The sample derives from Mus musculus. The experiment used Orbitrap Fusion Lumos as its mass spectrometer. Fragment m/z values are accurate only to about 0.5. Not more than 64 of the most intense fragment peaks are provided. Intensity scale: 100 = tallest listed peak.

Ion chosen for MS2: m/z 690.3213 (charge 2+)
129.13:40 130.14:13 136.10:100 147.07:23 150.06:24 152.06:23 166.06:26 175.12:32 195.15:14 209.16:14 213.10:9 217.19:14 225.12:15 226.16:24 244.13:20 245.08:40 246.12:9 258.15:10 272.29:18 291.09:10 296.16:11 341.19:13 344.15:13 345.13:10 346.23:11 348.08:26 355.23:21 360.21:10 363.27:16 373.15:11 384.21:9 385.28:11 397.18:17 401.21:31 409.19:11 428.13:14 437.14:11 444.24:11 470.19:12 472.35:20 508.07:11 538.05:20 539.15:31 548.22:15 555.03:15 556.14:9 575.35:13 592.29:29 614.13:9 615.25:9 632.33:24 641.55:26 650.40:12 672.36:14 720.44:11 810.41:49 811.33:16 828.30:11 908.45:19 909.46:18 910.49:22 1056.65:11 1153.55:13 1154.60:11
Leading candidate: KPFVPENS(+79.97)PER [almost certain]
Modifications: phosphorylation on S8; Chemical formula: C58H91N16O21P; Theoretical neutral mass: 1378.6282 Da; Error: -0.1 ppm; Backbone bonds with an ion: 7 of 10; Source protein: Surfeit locus protein 1 (Surf1, P09925); Neutral mass: 1378.628 Da; Order taken from the database: K1-P2, E6-S8
Fragment ions: 810.41 y7-H3PO4; 175.12 y1; 539.15 b9++; 401.21 y3; 641.55 p-H3PO4++; 226.16 b2; 355.23 b3-H2O; 472.35 b4; 908.45 y7; 811.33 y6; 209.16 b2-NH3; 1153.55 y10-H3PO4; 470.19 y4-H3PO4; 373.15 b3; 444.24 a4; 384.21 y3-NH3